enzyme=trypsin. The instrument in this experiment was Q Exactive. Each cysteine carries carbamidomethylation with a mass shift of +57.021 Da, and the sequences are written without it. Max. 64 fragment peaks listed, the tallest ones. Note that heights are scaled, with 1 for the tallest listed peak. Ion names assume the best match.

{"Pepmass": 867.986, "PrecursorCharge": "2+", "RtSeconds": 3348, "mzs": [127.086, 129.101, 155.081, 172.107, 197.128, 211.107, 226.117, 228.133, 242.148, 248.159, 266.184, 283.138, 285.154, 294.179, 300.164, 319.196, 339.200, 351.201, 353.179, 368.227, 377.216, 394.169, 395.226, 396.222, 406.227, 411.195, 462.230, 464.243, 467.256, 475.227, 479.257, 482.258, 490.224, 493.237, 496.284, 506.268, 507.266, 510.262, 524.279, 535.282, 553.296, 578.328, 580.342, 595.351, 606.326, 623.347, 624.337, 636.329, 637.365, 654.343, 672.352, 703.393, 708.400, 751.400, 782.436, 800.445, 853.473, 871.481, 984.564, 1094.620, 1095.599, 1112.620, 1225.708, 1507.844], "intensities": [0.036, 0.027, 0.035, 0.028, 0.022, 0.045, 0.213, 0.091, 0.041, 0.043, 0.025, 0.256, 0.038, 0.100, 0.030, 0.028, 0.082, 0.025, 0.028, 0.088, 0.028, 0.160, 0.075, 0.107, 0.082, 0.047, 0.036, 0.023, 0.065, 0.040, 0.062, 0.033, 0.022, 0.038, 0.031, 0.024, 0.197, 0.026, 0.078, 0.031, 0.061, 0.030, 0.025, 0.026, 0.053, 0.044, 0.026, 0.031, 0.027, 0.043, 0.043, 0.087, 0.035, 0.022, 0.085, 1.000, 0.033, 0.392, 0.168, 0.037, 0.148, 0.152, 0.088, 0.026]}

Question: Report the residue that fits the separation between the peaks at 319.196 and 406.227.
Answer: Gap of 87.031 observed, consistent with residue mass 87.032 for serine (S).

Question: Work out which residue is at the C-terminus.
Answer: Residue: lysine (K).

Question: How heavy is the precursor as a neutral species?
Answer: Mass (neutral) 1733.957 Da, computed as (m/z − 1.00728) × 2.

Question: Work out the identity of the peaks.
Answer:
ion	m/z
internal GP-CO	127.086
y1-H2O	129.101
internal GP	155.081
internal PV	197.128
b2-NH3	211.107
internal PQ	226.117
b2	228.133
internal QI	242.148
y2	248.159
internal QGP	283.138
b3	285.154
internal PPV	294.179
y3	319.196
internal PQI	339.200
internal PPVT	395.226
internal GPQI	396.222
y4	406.227
internal QGPQ	411.195
internal PQIQ	467.256
internal PPVTS	482.258
b5-NH3	493.237
b5	510.262
internal PPVTSA	553.296
internal PQIQI	580.342
a6	595.351
b6-NH3	606.326
b6	623.347
y7	703.393
b7	751.400
y8-H2O	782.436
y8	800.445
y9-H2O	853.473
y9	871.481
y10	984.564
y11-H2O	1094.620
y11-NH3	1095.599
y11	1112.620
y12	1225.708
y15	1507.844

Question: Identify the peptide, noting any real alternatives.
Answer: VQGPQIQIAPPVTSATK (prob. 99%)

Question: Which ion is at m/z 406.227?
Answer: The ion y4 gives the peak at m/z 406.227; it corresponds to the last 4 residues (SATK), charge 1+.

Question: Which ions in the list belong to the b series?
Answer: b2, b3, b5, b6 and b7.